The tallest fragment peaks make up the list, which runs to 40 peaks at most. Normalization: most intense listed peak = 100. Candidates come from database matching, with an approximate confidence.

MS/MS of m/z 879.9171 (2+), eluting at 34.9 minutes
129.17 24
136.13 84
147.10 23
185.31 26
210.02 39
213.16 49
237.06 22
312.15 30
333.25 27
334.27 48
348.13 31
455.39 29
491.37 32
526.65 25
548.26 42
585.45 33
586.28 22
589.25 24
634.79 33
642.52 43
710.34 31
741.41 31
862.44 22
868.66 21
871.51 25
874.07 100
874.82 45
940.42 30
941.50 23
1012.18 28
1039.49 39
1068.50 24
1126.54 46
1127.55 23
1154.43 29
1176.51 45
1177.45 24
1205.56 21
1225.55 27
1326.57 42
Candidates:
1. LGYVTADGETSGSITCGK 90%
Modifications: none; Elemental formula: C73H119N19O29S; Calculated monoisotopic mass: 1757.8142 Da; Precursor mass error: +3.1 ppm; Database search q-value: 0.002; Species: Homo sapiens; Observed mass: 1757.820 Da; Residues whose order the peaks leave open: L1-Y3, G8-G17
Fragment annotation: y1-H2O = 129.17; imm(Y) = 136.13; y1 = 147.10; b3 = 334.27; y11 = 1039.49; y12 = 1154.43; y13 = 1225.55; y14 = 1326.57

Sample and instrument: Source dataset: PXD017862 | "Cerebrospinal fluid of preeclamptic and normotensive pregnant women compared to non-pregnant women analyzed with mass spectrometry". Organism(s): Homo sapiens. The sample: material: cerebrospinal fluid. The digestion used trypsin. Acquired on Orbitrap Fusion Lumos with HCD. Low-resolution MS/MS; allow 0.5 m/z on fragment masses.